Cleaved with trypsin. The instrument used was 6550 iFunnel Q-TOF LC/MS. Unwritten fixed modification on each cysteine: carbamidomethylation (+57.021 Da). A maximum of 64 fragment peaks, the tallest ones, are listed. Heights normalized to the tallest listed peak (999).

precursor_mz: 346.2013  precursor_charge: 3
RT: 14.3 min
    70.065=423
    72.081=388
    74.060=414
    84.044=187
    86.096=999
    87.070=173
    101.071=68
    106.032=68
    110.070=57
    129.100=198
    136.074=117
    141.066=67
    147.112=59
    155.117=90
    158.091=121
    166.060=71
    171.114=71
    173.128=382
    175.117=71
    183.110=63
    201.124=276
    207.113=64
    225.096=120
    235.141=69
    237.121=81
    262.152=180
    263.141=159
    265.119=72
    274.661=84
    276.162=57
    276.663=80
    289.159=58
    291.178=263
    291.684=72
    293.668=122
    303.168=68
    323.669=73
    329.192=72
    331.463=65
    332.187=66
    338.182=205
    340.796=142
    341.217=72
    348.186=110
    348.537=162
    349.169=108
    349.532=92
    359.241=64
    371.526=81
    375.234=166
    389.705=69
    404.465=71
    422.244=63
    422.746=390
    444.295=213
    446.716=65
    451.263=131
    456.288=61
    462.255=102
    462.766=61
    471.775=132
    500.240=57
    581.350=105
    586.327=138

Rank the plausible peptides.
#1 LSHLPNLSR, very strong

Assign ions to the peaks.
70.07 (P immonium), 86.10 (L/I immonium), 110.07 (H immonium), 158.09 (y1-NH3), 173.13 (a2), 175.12 (y1), 183.11 (b2-H2O), 201.12 (b2), 225.10 (int. SH), 262.15 (y2), 274.66 (b5++), 293.67 (y5++), 338.18 (b3), 375.23 (y3), 451.26 (b4), 462.26 (y8++), 586.33 (y5)